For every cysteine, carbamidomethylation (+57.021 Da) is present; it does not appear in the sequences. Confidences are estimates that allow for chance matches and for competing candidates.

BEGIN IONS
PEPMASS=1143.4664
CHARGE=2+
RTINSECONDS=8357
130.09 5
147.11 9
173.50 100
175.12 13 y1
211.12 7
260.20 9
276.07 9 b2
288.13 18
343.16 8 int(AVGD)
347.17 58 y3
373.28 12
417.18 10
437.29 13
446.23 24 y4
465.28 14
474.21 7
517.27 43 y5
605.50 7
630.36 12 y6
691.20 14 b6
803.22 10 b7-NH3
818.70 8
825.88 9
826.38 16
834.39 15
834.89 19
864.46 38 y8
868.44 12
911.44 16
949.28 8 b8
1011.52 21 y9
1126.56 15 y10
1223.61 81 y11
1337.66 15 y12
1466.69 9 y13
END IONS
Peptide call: DCDGNEEENPDFSFLAVGDR
Confidence: 99%
Modifications: only the fixed ones; Chemical formula: C94H136N26O39S; Calculated monoisotopic mass: 2284.9179 Da; Error: +0.2 ppm; Cleavages seen: 13 of 19; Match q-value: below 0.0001; Source protein: Protein THEMIS2 (Themis2, Q91YX0); Taxon: Mus musculus; Neutral mass: 2284.918 Da; Residues whose order the peaks leave open: D1-C2, D3-E6, S13-F14, G18-D19

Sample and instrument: The sample material stems from Mus musculus. Cleaved with trypsin. Fragmentation: HCD; instrument: Orbitrap Fusion Lumos.